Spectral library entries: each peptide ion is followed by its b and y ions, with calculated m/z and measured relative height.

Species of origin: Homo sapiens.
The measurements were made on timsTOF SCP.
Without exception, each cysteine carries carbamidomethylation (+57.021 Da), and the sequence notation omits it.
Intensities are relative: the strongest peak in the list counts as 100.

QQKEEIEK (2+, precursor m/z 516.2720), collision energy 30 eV
276.155, 24 [y2] / 385.219, 26 [b3] / 389.239, 33 [y3] / 514.262, 20 [b4] / 518.282, 18 [y4] / 643.305, 100 [b5]
647.325, 13 [y5] / 756.389, 46 [b6] / 885.431, 39 [b7]

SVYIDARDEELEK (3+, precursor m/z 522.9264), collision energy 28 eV
389.239, 23 [y3] / 403.214, 18 [b7 2+] / 495.249, 33 [y8 2+] / 552.762, 35 [y9 2+] / 609.304, 42 [y10 2+] / 647.325, 12 [y5]
690.836, 100 [y11 2+] / 918.453, 18 [y7]

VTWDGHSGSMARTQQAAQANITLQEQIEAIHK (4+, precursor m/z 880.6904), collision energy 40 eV
284.172, 52 [y2] / 468.293, 81 [y4] / 548.293, 56 [y9 2+] / 597.336, 48 [y5] / 655.359, 100 [y11 2+] / 696.310, 46 [b6]
804.441, 65 [y14 2+] / 821.873, 80 [b15 2+] / 838.478, 38 [y7] / 992.458, 57 [b19 2+] / 1049.480, 84 [b20 2+] / 1106.022, 59 [b21 2+]
1156.545, 65 [b22 2+] / 1196.141, 7 [y21 2+]

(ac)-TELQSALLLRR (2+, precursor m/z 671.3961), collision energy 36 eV
273.108, 100 [b2] / 386.192, 77 [b3] / 444.304, 94 [y3] / 514.251, 46 [b4] / 557.388, 63 [y4] / 601.283, 79 [b5]
670.472, 27 [y5] / 672.320, 76 [b6] / 741.509, 36 [y6] / 828.541, 69 [y7] / 898.488, 30 [b8] / 956.600, 57 [y8]

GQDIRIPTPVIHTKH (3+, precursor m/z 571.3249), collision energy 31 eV
284.172, 39 [y2] / 301.114, 47 [b3] / 318.185, 40 [y5 2+] / 385.219, 100 [y3] / 390.722, 35 [b7 2+] / 414.198, 37 [b4]
416.245, 56 [y7 2+] / 441.246, 30 [b8 2+] / 466.769, 39 [y8 2+] / 489.772, 30 [b9 2+] / 522.278, 28 [y4] / 570.299, 42 [b5]
571.838, 65 [y10 2+] / 635.362, 29 [y5] / 683.383, 57 [b6] / 734.431, 18 [y6] / 831.484, 18 [y7] / 881.484, 41 [b8]
1029.584, 16 [y9] / 1077.605, 30 [b10] / 1190.689, 19 [b11]

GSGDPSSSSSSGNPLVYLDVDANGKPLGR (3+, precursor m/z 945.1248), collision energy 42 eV
317.109, 90 [b4] / 406.741, 100 [y8 2+] / 442.277, 66 [y4] / 501.194, 70 [b6] / 513.788, 84 [y10 2+] / 570.372, 86 [y5]
571.302, 57 [y11 2+] / 588.226, 30 [b7] / 675.258, 62 [b8] / 741.437, 55 [y7] / 758.910, 67 [y14 2+] / 762.290, 58 [b9]
812.474, 8 [y8] / 849.322, 68 [b10] / 863.978, 93 [y16 2+] / 936.354, 39 [b11] / 949.510, 95 [y18 2+] / 1026.569, 31 [y10]
1080.058, 71 [y21 2+] / 1107.418, 33 [b13] / 1123.574, 61 [y22 2+] / 1141.596, 68 [y11]

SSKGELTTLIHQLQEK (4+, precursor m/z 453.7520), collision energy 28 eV
303.166, 55 [b3] / 360.188, 35 [b4] / 391.711, 74 [y6 2+] / 448.253, 100 [y7 2+] / 489.230, 45 [b5] / 504.795, 56 [y8 2+]
517.298, 37 [y4] / 602.314, 61 [b6] / 645.357, 24 [y5] / 662.385, 18 [y11 2+] / 703.362, 69 [b7] / 782.416, 75 [y6]
895.500, 22 [y7]

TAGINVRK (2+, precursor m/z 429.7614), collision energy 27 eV
230.114, 18 [b3] / 402.282, 48 [y3] / 457.241, 27 [b5] / 516.325, 77 [y4] / 629.409, 73 [y5] / 686.431, 100 [y6]
712.410, 14 [b7] / 757.468, 61 [y7]

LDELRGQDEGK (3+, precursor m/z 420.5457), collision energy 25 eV
333.177, 46 [y3] / 395.196, 57 [y7 2+] / 451.738, 45 [y8 2+] / 516.259, 41 [y9 2+] / 573.773, 100 [y10 2+] / 627.346, 32 [b5]
633.284, 42 [y6] / 684.367, 30 [b6] / 789.385, 22 [y7] / 927.453, 23 [b8]

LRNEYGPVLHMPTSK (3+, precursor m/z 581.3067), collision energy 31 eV
234.145, 55 [y2] / 350.676, 94 [y6 2+] / 367.185, 41 [b6 2+] / 407.218, 63 [y7 2+] / 415.711, 56 [b7 2+] / 432.245, 95 [y4]
465.246, 31 [b8 2+] / 505.279, 81 [y9 2+] / 513.278, 100 [b4] / 521.788, 56 [b9 2+] / 533.789, 63 [y10 2+] / 563.286, 52 [y5]
590.317, 64 [b10 2+] / 655.837, 75 [b11 2+] / 676.341, 83 [b5] / 700.345, 46 [y6] / 733.363, 90 [b6] / 754.888, 48 [b13 2+]
798.404, 75 [b14 2+] / 813.429, 39 [y7] / 912.497, 32 [y8] / 929.484, 42 [b8] / 1042.568, 52 [b9] / 1179.627, 33 [b10]

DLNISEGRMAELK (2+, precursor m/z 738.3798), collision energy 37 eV
260.197, 82 [y2] / 543.277, 100 [b5] / 672.320, 61 [b6] / 729.341, 67 [b7] / 804.440, 100 [y7] / 933.482, 18 [y8]
1020.514, 82 [y9] / 1087.520, 39 [b10] / 1216.563, 39 [b11] / 1247.641, 25 [y11] / 1329.647, 59 [b12]